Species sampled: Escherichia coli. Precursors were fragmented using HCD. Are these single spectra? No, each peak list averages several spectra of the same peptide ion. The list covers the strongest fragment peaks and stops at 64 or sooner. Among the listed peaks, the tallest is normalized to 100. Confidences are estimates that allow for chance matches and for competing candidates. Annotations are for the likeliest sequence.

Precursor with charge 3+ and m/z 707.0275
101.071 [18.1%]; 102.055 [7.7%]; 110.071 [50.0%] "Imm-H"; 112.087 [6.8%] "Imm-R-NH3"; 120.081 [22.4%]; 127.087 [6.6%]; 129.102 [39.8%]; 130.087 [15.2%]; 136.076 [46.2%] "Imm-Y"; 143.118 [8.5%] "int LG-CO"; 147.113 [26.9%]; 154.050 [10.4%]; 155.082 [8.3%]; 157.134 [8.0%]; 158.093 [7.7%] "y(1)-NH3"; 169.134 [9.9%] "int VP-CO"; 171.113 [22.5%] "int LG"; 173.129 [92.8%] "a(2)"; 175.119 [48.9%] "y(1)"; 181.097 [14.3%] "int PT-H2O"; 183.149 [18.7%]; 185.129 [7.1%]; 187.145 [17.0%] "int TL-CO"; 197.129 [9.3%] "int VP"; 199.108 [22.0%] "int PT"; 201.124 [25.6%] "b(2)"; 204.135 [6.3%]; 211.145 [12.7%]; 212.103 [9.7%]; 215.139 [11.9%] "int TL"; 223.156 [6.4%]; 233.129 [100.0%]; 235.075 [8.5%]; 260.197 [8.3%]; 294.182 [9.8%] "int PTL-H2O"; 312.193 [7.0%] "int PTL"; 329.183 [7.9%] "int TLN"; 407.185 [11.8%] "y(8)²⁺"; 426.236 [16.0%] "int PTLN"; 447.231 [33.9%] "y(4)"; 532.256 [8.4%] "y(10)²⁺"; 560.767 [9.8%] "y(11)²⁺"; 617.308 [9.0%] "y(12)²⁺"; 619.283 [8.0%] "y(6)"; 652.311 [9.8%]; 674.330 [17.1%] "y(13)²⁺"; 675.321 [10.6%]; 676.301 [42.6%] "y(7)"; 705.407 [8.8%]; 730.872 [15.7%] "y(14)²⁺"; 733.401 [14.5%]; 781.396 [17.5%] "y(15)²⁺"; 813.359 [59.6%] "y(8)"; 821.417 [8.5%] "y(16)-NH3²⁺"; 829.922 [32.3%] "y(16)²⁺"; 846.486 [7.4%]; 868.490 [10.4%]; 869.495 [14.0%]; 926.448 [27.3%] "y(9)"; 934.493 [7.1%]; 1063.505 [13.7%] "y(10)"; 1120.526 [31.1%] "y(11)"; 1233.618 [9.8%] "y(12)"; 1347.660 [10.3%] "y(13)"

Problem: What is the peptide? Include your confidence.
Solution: TVPYPTLNLGHIHGGDASNR
Confidence: very strong, 99%

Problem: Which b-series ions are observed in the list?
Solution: b2.

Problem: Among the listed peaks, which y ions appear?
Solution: y1, y4, y6, y7, y8, y9, y10, y11, y12, y13, y14, y15 and y16.

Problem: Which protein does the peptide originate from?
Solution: Acetylornithine deacetylase (argE, P23908), residues 233 to 252.

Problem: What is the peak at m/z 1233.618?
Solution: At m/z 1233.618 the ion is y(12), which denotes the last 12 residues (LGHIHGGDASNR), charge 1+.